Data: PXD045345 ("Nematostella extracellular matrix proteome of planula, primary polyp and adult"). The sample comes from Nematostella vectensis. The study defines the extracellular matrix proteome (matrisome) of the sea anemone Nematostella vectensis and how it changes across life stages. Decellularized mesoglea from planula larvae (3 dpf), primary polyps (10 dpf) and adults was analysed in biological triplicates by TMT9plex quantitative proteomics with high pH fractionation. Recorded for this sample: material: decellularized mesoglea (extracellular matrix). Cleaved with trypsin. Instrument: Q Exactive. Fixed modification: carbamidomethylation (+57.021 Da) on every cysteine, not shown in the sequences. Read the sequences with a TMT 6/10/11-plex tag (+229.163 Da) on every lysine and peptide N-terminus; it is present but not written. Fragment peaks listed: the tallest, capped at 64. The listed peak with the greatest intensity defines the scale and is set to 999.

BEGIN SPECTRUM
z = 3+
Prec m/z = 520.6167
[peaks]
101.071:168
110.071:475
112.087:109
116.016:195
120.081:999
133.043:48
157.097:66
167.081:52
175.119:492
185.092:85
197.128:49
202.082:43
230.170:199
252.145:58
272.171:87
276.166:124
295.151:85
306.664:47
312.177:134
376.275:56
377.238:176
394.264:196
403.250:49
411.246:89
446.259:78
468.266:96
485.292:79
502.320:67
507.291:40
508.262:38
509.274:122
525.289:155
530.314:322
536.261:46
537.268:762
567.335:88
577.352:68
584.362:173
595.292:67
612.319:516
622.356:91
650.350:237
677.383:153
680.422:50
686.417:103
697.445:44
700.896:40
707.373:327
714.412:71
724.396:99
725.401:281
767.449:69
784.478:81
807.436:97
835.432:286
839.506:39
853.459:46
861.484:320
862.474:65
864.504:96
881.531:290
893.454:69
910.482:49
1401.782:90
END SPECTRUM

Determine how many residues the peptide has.
The peptide has 11 residues.

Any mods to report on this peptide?
Negative.

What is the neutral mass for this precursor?
It is 1558.828 Da, since (m/z − 1.00728) × 3 gives that value.

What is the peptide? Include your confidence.
#1 FCLGQLSNVHR | 0.99

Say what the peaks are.
120.081 → imm F
537.268 → b2+
612.319 → y5+
175.119 → y1+
110.071 → imm H
707.373 → b4+
835.432 → b5+
725.401 → y6+
650.350 → b3+
230.170 → intact tag
377.238 → b1+
101.071 → imm Q
525.289 → y4+
312.177 → y2+
509.274 → a2+
112.087 → imm R-NH3
807.436 → a5+
622.356 → a3+
411.246 → y3+
295.151 → y2-NH3+
893.454 → y8-NH3+
595.292 → y5-NH3+
910.482 → y8+
133.043 → imm C(cam)
306.664 → y5++
853.459 → y7+
202.082 → internal-SN
508.262 → y4-NH3+

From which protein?
Mothers against decapentaplegic homolog (NEMVEDRAFT_v1g248037, A7SY32), residues 248 to 258 (not unique: other genes encoding it, 1).

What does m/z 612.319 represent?
m/z 612.319 is identified as y5+, representing the last 5 residues (SNVHR), charge 1+.

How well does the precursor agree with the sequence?
The calculated m/z is 520.6153, so the error is +2.7 ppm.